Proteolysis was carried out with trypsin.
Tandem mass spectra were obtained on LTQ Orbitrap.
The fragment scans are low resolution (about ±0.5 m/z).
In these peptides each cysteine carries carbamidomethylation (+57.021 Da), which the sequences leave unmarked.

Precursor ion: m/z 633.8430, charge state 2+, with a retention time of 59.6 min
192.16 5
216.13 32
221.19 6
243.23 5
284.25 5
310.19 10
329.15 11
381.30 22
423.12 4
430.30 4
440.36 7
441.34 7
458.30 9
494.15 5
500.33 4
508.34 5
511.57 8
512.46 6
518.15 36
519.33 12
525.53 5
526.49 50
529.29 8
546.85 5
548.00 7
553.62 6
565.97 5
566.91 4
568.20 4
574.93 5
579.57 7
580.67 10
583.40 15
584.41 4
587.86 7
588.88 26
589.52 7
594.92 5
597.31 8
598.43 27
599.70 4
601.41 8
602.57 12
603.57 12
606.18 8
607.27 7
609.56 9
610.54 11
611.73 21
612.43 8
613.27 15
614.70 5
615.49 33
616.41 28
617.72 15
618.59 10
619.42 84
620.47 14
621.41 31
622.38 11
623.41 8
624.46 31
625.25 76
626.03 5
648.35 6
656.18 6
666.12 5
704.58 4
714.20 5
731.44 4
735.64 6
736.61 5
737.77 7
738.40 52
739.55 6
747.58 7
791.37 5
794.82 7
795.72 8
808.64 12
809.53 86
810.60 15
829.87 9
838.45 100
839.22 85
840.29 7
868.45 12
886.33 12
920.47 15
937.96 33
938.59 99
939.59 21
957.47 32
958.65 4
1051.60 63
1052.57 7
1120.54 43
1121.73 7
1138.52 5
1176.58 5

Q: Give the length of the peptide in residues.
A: Peptide length = 11 residues.

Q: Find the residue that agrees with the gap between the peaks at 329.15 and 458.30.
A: Here the gap is 129.15, a match for glutamate (E) with its residue mass of 129.04.

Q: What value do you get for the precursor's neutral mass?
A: 1265.671 Da, which is the difference m/z − 1.00728 multiplied by 2.

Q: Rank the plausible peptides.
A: TNIEALTHAYK[+6.0201] (99%)

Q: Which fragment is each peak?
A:
216.13,b2
329.15,b3
430.30,a4
440.36,b4-H2O
458.30,b4
526.49,y9++
529.29,b5
583.40,y10++
738.40,y6
739.55,y6 isotope
809.53,y7
810.60,y7 isotope
920.47,y8-H2O
938.59,y8
939.59,y8 isotope
1051.60,y9
1052.57,y9 isotope

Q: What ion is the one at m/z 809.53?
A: The ion observed at m/z 809.53 is y7. It represents the last 7 residues (ALTHAYK), charge 1+.

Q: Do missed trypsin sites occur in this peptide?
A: No site was missed.